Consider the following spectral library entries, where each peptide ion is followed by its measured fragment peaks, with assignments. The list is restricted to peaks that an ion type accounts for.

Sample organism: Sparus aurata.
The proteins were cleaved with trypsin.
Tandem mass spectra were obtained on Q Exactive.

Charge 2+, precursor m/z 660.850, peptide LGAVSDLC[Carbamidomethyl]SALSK
129.102;0.34 (y1-18)
130.086;0.18 (y1-17)
133.042;0.25 (C(cam) immonium)
134.044;0.06 (C(cam) immonium M+1)
143.117;0.34 (a2)
147.112;0.30 (y1)
171.112;0.80 (b2)
228.133;0.18 (GAV internal)
234.144;0.19 (y2)
242.149;1.00 (b3)
258.144;0.07 (AVS internal)
313.222;0.28 (a4)
341.216;0.07 (b4)
347.227;0.12 (y3)
418.266;0.06 (y4)
428.248;0.16 (b5)
476.179;0.06 (SDLC[Carbamidomethyl] internal)
505.296;0.14 (y5)
665.326;0.21 (y6)
778.409;0.20 (y7)
893.436;0.20 (y8)
962.452;0.05 (y9-18)
980.467;0.85 (y9)
1079.535;0.16 (y10)
1207.595;0.10 (y12)
Probability: 0.90